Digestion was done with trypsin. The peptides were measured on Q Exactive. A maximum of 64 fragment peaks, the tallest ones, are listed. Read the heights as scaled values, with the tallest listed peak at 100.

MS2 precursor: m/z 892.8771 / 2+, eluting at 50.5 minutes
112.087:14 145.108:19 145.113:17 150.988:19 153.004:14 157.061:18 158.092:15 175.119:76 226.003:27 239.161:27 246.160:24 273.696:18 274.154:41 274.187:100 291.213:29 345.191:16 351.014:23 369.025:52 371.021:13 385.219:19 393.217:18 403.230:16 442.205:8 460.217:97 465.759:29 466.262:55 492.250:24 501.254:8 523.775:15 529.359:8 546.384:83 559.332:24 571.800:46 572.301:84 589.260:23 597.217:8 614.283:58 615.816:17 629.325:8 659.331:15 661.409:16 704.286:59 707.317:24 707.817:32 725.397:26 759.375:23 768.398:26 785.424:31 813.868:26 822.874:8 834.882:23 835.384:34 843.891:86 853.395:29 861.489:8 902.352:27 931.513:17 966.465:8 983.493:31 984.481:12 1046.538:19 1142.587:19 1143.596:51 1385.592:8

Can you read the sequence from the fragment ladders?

Precursor at m/z 892.8771 and 2+, hence neutral mass 1783.740 Da.

Here is the y series, read from the C-terminus and starting from water plus a proton (19.018):
y1 175.119: +156.101 = R
y2 274.187: +99.068 = V
y3 403.230: +129.043 = E
y4 559.332: +156.102 = R
y6 785.424: +226.092 = a gap consistent with E + P
Gap from the last y ion to MH+: 999.32 = a gap that this step does not resolve

b ions read from the N-terminal end; the starting point is a proton (1.007):
b1 274.154: +273.147 = E with the terminal +144.10
b2 345.191: +71.037 = A
b3 460.217: +115.026 = D
b4 589.260: +129.043 = E
b5 704.286: +115.026 = D

b 704.286 plus y 785.424 differs from the neutral mass plus two protons by 296.04 = a gap that this step does not resolve

Putting the steps together: [iTRAQ4plex]-EADED(296.04 Da)(226.092 Da)REVR. This is not a full sequence.

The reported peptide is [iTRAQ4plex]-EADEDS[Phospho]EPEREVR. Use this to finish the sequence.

S[Phospho]E accounts for the 296.04 gap (calc. 296.041).
PE accounts for the 226.092 gap (calc. 226.095).
The whole peptide comes to 1783.738 Da, against 1783.740 measured.

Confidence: 0.99
Fragment assignments:
mz,ion
112.087,imm(R-NH3)
145.108,intact tag
158.092,y1-NH3
175.119,y1
246.160,a1
274.154,b1
274.187,y2
345.191,b2
385.219,y3-H2O
393.217,y6 2+
403.230,y3
442.205,b3-H2O
460.217,b3
492.250,y8-H3PO4 2+
559.332,y4
589.260,b4
614.283,y10-H3PO4 2+
704.286,b5
707.317,y12-H3PO4 2+
707.817,y12-H3PO4 2+ 13C
768.398,y6-NH3
785.424,y6
843.891,prec-H3PO4 2+
902.352,b7-H3PO4
983.493,y8-H3PO4